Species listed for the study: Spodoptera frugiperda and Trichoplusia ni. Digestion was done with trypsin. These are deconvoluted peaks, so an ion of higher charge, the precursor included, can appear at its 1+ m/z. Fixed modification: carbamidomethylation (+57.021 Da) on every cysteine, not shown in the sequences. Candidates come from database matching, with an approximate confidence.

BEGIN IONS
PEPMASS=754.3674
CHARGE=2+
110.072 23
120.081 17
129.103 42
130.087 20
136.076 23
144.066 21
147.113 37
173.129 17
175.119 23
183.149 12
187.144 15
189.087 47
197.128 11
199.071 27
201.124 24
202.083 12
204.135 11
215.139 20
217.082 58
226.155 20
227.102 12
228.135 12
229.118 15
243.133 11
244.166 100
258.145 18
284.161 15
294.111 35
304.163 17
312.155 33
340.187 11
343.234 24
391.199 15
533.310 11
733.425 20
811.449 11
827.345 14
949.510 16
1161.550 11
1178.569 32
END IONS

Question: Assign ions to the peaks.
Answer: y1 = 147.11, y2 = 244.17, y3 = 343.23, y4 = 533.31, y6 = 733.43, y10 = 1178.57, b2 = 217.08, y1-H2O = 129.10, y1-NH3 = 130.09, y2-H2O = 226.16, y10-NH3 = 1161.55, b2-H2O = 199.07, b3-H2O = 312.16, a2 = 189.09, internal SL-CO = 173.13, internal TI-CO = 187.14, internal VP = 197.13, internal SL = 201.12, internal NS = 202.08, internal TI = 215.14, internal ID = 229.12, internal LW[Trp->Kynurenin] = 304.16, internal SLW[Trp->Kynurenin] = 391.20

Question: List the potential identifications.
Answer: DTIDNSESLW[Trp->Kynurenin]VPK
Assignment confidence: 0.90
Next best: -

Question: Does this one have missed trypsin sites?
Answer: No site was missed.

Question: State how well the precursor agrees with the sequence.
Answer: The calculated m/z comes out at 754.3674, for an error of 0.0 ppm.

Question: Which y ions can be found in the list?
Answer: y1, y2, y3, y4, y6 and y10.